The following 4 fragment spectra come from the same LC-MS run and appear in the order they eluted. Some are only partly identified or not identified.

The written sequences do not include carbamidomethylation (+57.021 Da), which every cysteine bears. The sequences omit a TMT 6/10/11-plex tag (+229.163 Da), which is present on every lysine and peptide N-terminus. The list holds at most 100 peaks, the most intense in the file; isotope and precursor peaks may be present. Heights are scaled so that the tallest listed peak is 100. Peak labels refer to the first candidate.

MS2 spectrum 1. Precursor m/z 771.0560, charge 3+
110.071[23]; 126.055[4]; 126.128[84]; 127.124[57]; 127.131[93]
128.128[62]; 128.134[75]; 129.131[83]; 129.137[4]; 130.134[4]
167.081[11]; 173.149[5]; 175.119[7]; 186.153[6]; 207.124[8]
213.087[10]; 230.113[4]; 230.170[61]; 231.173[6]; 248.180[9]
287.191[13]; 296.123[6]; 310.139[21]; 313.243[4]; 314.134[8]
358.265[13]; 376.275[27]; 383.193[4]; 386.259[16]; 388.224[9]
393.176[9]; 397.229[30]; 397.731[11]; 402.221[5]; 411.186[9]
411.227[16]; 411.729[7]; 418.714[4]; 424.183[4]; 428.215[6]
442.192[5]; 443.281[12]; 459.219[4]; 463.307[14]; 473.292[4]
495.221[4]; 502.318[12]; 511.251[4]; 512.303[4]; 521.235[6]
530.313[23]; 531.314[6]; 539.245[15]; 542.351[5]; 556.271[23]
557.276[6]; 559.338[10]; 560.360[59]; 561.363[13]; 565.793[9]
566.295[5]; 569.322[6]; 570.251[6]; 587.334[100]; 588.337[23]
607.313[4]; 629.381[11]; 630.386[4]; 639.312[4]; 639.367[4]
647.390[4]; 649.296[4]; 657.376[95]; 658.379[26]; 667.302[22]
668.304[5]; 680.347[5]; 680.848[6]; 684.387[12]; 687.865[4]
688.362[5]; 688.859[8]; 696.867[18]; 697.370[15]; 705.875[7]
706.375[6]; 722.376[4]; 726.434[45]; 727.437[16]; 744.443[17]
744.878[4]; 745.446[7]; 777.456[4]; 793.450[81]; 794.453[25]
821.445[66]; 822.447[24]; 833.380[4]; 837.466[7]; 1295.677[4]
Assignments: 376.275 = y1 | 463.307 = y2 | 560.360 = y3 | 647.390 = y4 | 744.443 = y5 | 287.191 = b1 | 386.259 = b2 | 443.281 = b3 | 530.313 = b4 | 587.334 = b5 | 684.387 = b6 | 821.445 = b7 | 411.227 = b7²⁺ | 565.793 = b10²⁺ | 542.351 = y3-H2O | 629.381 = y4-H2O | 726.434 = y5-H2O | 1295.677 = y10-H3PO4 | 696.867 = y11-H3PO4²⁺ | 512.303 = b4-H2O | 569.322 = b5-H2O | 402.221 = b7-H2O²⁺ | 607.313 = b11-H3PO4²⁺ | 358.265 = a2 | 502.318 = a4 | 559.338 = a5 | 793.450 = a7 | 213.087 = int(PD) | 310.139 = int(PPD) | 110.071 = Imm-H | 230.170 = cleaved tag | 126.128 = reporter | 127.124 = reporter | 127.131 = reporter | 128.128 = reporter | 128.134 = reporter | 129.131 = reporter | 129.137 = reporter | 130.134 = reporter | 231.173 = cleaved tag M+1 | 411.729 = b7²⁺ M+1 | 531.314 = b4 M+1 | 561.363 = y3 M+1 | 566.295 = b10²⁺ M+1 | 588.337 = b5 M+1 | 630.386 = y4-H2O M+1 | 697.370 = y11-H3PO4²⁺ M+1 | 727.437 = y5-H2O M+1 | 745.446 = y5 M+1 | 794.453 = a7 M+1 | 822.447 = b7 M+1
Match: GVGSGPHPPDT(ph)QQPSPSK, probability 0.55; else GVGSGPHPPDTQQPS(ph)PSK, probability 0.45
The fragments leave the site open.

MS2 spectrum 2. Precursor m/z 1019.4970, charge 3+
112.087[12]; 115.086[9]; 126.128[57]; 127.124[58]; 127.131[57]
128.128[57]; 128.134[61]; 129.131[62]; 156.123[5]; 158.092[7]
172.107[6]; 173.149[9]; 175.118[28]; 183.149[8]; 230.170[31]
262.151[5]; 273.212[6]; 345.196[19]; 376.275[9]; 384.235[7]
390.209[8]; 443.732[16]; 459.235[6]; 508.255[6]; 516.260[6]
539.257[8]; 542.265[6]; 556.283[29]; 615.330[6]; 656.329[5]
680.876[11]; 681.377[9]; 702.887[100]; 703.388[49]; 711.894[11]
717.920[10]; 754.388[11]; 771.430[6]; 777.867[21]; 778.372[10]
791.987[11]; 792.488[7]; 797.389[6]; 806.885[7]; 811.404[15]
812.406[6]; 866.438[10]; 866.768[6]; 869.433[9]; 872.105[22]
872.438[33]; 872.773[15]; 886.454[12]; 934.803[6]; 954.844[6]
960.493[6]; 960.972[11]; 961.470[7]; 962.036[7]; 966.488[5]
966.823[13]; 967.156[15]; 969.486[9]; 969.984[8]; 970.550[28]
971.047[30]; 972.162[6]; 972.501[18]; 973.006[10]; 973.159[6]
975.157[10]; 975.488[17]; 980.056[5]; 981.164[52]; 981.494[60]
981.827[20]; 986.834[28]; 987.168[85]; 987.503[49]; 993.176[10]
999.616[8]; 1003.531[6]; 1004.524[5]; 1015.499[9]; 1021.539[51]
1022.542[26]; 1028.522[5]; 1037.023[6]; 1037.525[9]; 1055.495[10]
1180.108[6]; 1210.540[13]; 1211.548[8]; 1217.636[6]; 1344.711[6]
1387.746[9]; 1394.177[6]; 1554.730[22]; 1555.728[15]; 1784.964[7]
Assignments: 175.118 = y1 | 262.151 = y2 | 390.209 = y3 | 345.196 = b1 | 459.235 = b3 | 516.260 = b4 | 615.330 = b5 | 771.430 = b6 | 886.454 = b7 | 443.732 = b7²⁺ | 1015.499 = b8 | 508.255 = b8²⁺ | 656.329 = b12²⁺ | 1554.730 = b15 | 777.867 = b15²⁺ | 969.486 = b19²⁺ | 158.092 = y1-NH3 | 556.283 = y5-H3PO4 | 754.388 = y7-H3PO4 | 811.404 = y8-H3PO4 | 1021.539 = y10-H3PO4 | 702.887 = y14-H3PO4²⁺ | 972.501 = y21-H3PO4²⁺ | 1037.023 = y22-H3PO4²⁺ | 869.433 = b7-NH3 | 1055.495 = b9-NH3 | 960.972 = b19-NH3²⁺ | 987.503 = a8 | 986.834 = precursor-H3PO4³⁺ | 384.235 = int(GLGR) | 112.087 = Imm-R-NH3 | 230.170 = cleaved tag | 126.128 = reporter | 127.124 = reporter | 127.131 = reporter | 128.128 = reporter | 128.134 = reporter | 129.131 = reporter | 703.388 = y14-H3PO4²⁺ M+1 | 778.372 = b15²⁺ M+1 | 812.406 = y8-H3PO4 M+1 | 961.470 = b19-NH3²⁺ M+1 | 969.984 = b19²⁺ M+1 | 973.006 = y21-H3PO4²⁺ M+1 | 987.168 = precursor-H3PO4³⁺ M+1 | 1022.542 = y10-H3PO4 M+1 | 1037.525 = y22-H3PO4²⁺ M+1 | 1555.728 = b15 M+1
Match: DGGGVRDEGPAAAGDGLGRPLGPTPS(ph)QSR, probability 0.80; else DGGGVRDEGPAAAGDGLGRPLGPT(ph)PSQSR, probability 0.15
The fragments leave the site open.

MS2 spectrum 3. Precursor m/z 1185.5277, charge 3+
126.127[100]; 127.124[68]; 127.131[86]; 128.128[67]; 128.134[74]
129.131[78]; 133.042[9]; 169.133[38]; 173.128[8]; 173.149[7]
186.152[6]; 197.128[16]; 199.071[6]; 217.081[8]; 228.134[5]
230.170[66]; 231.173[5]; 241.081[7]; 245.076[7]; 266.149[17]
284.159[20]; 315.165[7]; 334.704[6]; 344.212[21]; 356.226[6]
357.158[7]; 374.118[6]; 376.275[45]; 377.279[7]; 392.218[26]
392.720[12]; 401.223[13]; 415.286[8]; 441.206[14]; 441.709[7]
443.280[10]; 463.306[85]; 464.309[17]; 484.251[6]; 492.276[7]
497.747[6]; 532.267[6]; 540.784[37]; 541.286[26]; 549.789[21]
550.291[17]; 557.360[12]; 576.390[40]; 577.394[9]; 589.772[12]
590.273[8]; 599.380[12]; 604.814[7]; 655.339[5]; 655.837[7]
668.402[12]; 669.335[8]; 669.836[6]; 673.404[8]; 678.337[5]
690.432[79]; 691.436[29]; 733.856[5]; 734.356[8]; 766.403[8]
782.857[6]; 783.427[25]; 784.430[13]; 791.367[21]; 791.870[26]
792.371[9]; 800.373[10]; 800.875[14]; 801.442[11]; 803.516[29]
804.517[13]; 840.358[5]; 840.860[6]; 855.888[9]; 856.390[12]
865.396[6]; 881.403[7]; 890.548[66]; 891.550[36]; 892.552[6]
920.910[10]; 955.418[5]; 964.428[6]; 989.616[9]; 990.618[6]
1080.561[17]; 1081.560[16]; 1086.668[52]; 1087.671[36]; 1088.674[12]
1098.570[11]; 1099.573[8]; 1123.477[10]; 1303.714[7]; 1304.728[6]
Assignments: 376.275 = y1 | 463.306 = y2 | 576.390 = y3 | 690.432 = y4 | 803.516 = y5 | 890.548 = y6 | 989.616 = y7 | 1086.668 = y8 | 1303.714 = y10 | 344.212 = b1 | 443.280 = b2 | 599.380 = b3 | 881.403 = b5 | 441.206 = b5²⁺ | 497.747 = b6²⁺ | 673.404 = y4-NH3 | 791.870 = y12-NH3²⁺ | 856.390 = y13-NH3²⁺ | 920.910 = y14-NH3²⁺ | 668.402 = b4-H3PO4 | 334.704 = b4-H3PO4²⁺ | 783.427 = b5-H3PO4 | 392.218 = b5-H3PO4²⁺ | 492.276 = b7-H3PO4²⁺ | 1098.570 = b8-H3PO4 | 549.789 = b8-H3PO4²⁺ | 589.772 = b8-H2O²⁺ | 678.337 = b10-H3PO4²⁺ | 840.358 = b12-H2O²⁺ | 415.286 = a2 | 169.133 = int(PV-CO) | 197.128 = int(PV) | 217.081 = int(ED-CO) | 228.134 = int(IN) | 245.076 = int(ED) | 266.149 = int(PVS-H2O) | 284.159 = int(PVS) | 315.165 = int(SIN) | 357.158 = int(CPV) | 374.118 = int(EED) | 133.042 = Imm-C(cam) | 230.170 = cleaved tag | 126.127 = reporter | 127.124 = reporter | 127.131 = reporter | 128.128 = reporter | 128.134 = reporter | 129.131 = reporter | 231.173 = cleaved tag M+1 | 377.279 = y1 M+1 | 392.720 = b5-H3PO4²⁺ M+1 | 441.709 = b5²⁺ M+1 | 464.309 = y2 M+1 | 550.291 = b8-H3PO4²⁺ M+1 | 577.394 = y3 M+1 | 590.273 = b8-H2O²⁺ M+1 | 691.436 = y4 M+1 | 784.430 = b5-H3PO4 M+1 | 792.371 = y12-NH3²⁺ M+1 | 804.517 = y5 M+1 | 840.860 = b12-H2O²⁺ M+1 | 891.550 = y6 M+1 | 892.552 = y6 M+2 | 990.618 = y7 M+1 | 1087.671 = y8 M+1 | 1088.674 = y8 M+2 | 1099.573 = b8-H3PO4 M+1 | 1304.728 = y10 M+1
Match: NVRS(ph)DISDQEEDEES(ph)EGCPVSINLSK, probability 0.98
PTMs: phosphorylation on S4 and phosphorylation on S15
Precursor error: +1.1 ppm
Share of listed intensity explained: 83%
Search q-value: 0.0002
Residues whose order the peaks leave open: S4-D5, S7-E16, G17-C18

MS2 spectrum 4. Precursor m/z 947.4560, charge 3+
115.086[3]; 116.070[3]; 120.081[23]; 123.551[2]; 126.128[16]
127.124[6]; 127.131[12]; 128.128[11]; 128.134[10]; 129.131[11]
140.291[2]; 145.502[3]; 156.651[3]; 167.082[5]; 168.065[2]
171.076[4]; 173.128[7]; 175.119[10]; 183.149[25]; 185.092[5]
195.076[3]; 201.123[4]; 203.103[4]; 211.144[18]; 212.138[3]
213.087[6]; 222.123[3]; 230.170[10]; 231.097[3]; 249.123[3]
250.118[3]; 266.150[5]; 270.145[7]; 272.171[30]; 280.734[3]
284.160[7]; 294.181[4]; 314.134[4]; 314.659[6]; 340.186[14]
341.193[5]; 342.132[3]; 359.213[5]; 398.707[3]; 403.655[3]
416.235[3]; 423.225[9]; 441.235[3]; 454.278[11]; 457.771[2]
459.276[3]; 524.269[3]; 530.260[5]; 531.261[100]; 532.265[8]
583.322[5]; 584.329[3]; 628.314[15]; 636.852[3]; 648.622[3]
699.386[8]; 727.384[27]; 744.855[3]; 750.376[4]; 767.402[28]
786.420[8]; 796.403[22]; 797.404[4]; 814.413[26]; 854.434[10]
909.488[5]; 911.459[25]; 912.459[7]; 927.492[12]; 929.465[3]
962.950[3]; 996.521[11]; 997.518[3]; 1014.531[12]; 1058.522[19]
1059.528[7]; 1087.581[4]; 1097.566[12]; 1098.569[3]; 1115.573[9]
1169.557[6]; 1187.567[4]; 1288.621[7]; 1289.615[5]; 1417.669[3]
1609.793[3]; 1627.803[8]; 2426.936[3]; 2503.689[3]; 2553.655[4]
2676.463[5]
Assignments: 175.119 = y1 | 272.171 = y2 | 359.213 = b1 | 416.235 = b2 | 531.261 = b3 | 628.314 = b4 | 727.384 = b5 | 814.413 = b6 | 927.492 = b7 | 1014.531 = b8 | 1115.573 = b9 | 454.278 = y4-H3PO4 | 583.322 = y5-H3PO4 | 767.402 = y7-H3PO4 | 854.434 = y8-H3PO4 | 911.459 = y9-H3PO4 | 1058.522 = y10-H3PO4 | 1187.567 = y11-H3PO4 | 1288.621 = y12-H3PO4 | 1417.669 = y13-H3PO4 | 1627.803 = y15-H3PO4 | 796.403 = b6-H2O | 909.488 = b7-H2O | 996.521 = b8-H2O | 1097.566 = b9-H2O | 699.386 = a5 | 786.420 = a6 | 1087.581 = a9 | 167.082 = int(SP-H2O) | 173.128 = int(SL-CO) | 183.149 = int(PL-CO) | 185.092 = int(SP) | 201.123 = int(SL) | 203.103 = int(ET-CO) | 211.144 = int(PL) | 213.087 = int(DP) | 231.097 = int(ET) | 266.150 = int(PVS-H2O) | 284.160 = int(PVS) | 314.134 = int(PSE) | 340.186 = int(PLE) | 441.235 = int(TPLE) | 120.081 = Imm-F | 230.170 = cleaved tag | 126.128 = reporter | 127.124 = reporter | 127.131 = reporter | 128.128 = reporter | 128.134 = reporter | 129.131 = reporter | 341.193 = int(PLE) M+1 | 532.265 = b3 M+1 | 584.329 = y5-H3PO4 M+1 | 797.404 = b6-H2O M+1 | 912.459 = y9-H3PO4 M+1 | 997.518 = b8-H2O M+1 | 1059.528 = y10-H3PO4 M+1 | 1098.569 = b9-H2O M+1 | 1289.615 = y12-H3PO4 M+1
Match: EGDPVSLSTPLETEFGSPSELS(ph)PR, probability 0.99
PTMs: phosphorylation on S22
Precursor error: +3.3 ppm
Share of listed intensity explained: 84%
Residues whose order the peaks leave open: P10-S22

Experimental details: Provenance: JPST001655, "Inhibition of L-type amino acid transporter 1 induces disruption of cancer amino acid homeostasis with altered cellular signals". The sample under study is from Homo sapiens. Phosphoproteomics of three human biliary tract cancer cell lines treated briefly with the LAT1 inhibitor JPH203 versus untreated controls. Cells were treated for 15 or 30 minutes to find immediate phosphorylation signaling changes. Protein cleavage by trypsin. Spectrometer: Q Exactive.